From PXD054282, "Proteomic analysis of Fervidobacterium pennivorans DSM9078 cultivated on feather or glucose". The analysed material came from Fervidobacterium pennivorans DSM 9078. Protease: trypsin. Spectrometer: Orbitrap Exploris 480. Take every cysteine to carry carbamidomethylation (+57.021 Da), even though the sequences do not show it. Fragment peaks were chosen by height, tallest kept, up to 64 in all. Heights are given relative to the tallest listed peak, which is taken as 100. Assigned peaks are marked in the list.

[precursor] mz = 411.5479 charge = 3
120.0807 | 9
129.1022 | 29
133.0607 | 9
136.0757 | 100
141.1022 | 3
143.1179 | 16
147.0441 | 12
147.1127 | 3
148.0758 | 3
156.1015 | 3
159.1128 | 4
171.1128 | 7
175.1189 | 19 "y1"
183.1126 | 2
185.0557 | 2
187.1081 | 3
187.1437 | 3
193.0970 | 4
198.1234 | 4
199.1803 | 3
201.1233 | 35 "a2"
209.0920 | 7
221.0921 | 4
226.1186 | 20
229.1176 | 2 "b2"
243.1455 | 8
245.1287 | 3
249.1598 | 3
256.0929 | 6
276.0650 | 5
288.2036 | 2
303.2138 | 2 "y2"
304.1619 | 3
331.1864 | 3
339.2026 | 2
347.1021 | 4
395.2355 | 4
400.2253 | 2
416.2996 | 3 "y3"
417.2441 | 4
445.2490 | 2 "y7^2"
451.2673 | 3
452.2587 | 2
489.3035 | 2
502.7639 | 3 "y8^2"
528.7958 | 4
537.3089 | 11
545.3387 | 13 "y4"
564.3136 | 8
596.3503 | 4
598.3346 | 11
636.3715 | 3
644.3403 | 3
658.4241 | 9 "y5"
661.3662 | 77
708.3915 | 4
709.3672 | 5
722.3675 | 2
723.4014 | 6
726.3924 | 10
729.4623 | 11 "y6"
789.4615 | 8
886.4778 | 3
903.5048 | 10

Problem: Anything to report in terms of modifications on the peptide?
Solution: Nope.

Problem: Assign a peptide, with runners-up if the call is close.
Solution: DIDCAIEIKR (0.99)

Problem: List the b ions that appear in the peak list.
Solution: b2.

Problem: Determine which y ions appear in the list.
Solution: y1, y2, y3, y4, y5, y6, y7 and y8.

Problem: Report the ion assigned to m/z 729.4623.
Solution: The ion y6 gives the peak at m/z 729.4623; it corresponds to the last 6 residues (AIEIKR), charge 1+.

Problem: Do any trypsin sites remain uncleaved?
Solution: The missed-cleavage count is 1, with no cut after K9.